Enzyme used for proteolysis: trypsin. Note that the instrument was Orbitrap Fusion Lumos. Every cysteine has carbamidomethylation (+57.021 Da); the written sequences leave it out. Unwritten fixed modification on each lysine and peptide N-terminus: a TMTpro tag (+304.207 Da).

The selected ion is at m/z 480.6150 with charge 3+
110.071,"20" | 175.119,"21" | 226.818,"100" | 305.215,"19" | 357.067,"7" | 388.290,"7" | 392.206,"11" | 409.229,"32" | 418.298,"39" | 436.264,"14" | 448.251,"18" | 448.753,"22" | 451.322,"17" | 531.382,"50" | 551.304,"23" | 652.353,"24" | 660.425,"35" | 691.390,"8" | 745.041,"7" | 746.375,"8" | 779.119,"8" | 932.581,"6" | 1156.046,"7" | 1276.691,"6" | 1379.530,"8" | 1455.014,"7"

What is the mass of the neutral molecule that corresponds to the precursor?
That works out to 1438.823 Da: (m/z − 1.00728) × 3.

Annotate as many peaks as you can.
110.071 immonium H; 175.119 y1; 305.215 whole tag; 392.206 y3-NH3; 409.229 y3; 418.298 b1; 531.382 b2; 551.304 y5; 652.353 y6; 660.425 b3

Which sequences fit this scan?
{"LLEQTAAPHR": 0.99}